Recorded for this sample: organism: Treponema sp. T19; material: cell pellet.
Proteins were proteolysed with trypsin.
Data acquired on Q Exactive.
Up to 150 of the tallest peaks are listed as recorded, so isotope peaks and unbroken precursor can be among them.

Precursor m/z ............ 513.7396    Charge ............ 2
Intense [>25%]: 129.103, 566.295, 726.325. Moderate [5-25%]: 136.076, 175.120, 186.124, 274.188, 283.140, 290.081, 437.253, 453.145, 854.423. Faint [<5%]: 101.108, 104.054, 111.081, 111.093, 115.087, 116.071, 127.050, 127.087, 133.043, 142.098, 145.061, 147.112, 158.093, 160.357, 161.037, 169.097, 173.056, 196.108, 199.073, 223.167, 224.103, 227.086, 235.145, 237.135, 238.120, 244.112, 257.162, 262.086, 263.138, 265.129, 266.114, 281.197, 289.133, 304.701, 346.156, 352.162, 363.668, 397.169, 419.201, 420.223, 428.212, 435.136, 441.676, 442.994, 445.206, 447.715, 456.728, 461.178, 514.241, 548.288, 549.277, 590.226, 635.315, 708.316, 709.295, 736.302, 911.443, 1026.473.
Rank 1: DGKC[Carbamidomethyl]EYVR
Est. probability: 99%
PTMs: carbamidomethylation on C4; Chemical formula: C42H67N13O15S; Mass error: +4.5 ppm; Observed mass: 1025.465 Da; Stretches of unproven order: none
Identified fragments:
- 101.108: immonium K
- 133.043: immonium C(cam)
- 136.076: immonium Y
- 145.061: a2
- 158.093: y1-NH3
- 173.056: b2
- 175.120: y1
- 186.124: int GK
- 235.145: int YV-CO
- 257.162: y2-NH3
- 262.086: int C[Carbamidomethyl]E-CO
- 263.138: int YV
- 274.188: y2
- 283.140: b3-H2O
- 289.133: int KC[Carbamidomethyl]
- 290.081: int C[Carbamidomethyl]E
- 346.156: int GKC[Carbamidomethyl]
- 363.668: y5++
- 419.201: y6-NH3++
- 420.223: y3-NH3
- 435.136: int C[Carbamidomethyl]EY-H2O
- 437.253: y3
- 447.715: y7-NH3++
- 453.145: int C[Carbamidomethyl]EY
- 461.178: b4
- 548.288: y4-H2O
- 566.295: y4
- 590.226: b5
- 708.316: y5-H2O
- 709.295: y5-NH3
- 726.325: y5
- 854.423: y6
- 911.443: y7
- 1026.473: precursor